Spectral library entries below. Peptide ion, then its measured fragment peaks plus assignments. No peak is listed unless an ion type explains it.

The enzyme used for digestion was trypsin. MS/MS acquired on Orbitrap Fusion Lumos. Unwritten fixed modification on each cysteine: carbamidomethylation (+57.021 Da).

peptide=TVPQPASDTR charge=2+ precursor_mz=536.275
1) 173.128 (19) <a2>
2) 175.119 (46) <y1>
3) 201.123 (13) <b2>
4) 646.314 (100) <y6>
5) 756.363 (9) <y7-H2O>
6) 774.372 (54) <y7>
7) 871.424 (51) <y8>
Confidence in the match: high, 99%

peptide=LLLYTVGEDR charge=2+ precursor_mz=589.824
1) 136.076 (9) <imm. Y>
2) 173.128 (2) <internal TV-CO>
3) 175.119 (15) <y1>
4) 199.181 (51) <a2>
5) 201.123 (2) <internal TV>
6) 227.175 (51) <b2>
7) 247.108 (1) <internal YT-H2O>
8) 249.160 (10) <internal LY-CO>
9) 265.119 (2) <internal YT>
10) 273.120 (3) <y2-NH3>
11) 277.155 (5) <internal LY>
12) 290.146 (9) <y2>
13) 340.260 (8) <b3>
14) 360.193 (4) <internal LYT-H2O>
15) 378.203 (3) <internal LYT>
16) 419.189 (2) <y3>
17) 459.184 (4) <y4-NH3>
18) 476.211 (21) <y4>
19) 558.251 (2) <y5-NH3>
20) 575.279 (22) <y5>
21) 658.313 (2) <y6-H2O>
22) 659.305 (2) <y6-NH3>
23) 676.326 (63) <y6>
24) 821.379 (13) <y7-H2O>
25) 839.390 (91) <y7>
26) 934.463 (8) <y8-H2O>
27) 935.453 (3) <y8-NH3>
28) 952.473 (100) <y8>
29) 1065.556 (12) <y9>
Confidence in the match: high, 99%

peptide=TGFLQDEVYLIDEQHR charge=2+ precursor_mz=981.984
1) 159.076 (9) <b2>
2) 175.119 (32) <y1>
3) 230.113 (8) <internal EQ-CO>
4) 233.164 (6) <internal FL-CO>
5) 242.150 (10) <internal LQ>
6) 244.092 (7) <internal QD>
7) 258.109 (6) <internal EQ>
8) 261.158 (7) <internal FL>
9) 306.145 (46) <b3>
10) 312.179 (7) <y2>
11) 357.176 (10) <internal LQD>
12) 373.136 (8) <internal QDE>
13) 440.235 (14) <y3>
14) 569.278 (56) <y4>
15) 662.320 (8) <b6>
16) 684.307 (32) <y5>
17) 797.389 (35) <y6>
18) 910.467 (42) <y7>
19) 1056.500 (9) <y8-NH3>
20) 1073.533 (100) <y8>
21) 1172.595 (59) <y9>
22) 1301.641 (43) <y10>
23) 1416.673 (64) <y11>
24) 1544.732 (33) <y12>
Confidence in the match: high, 99%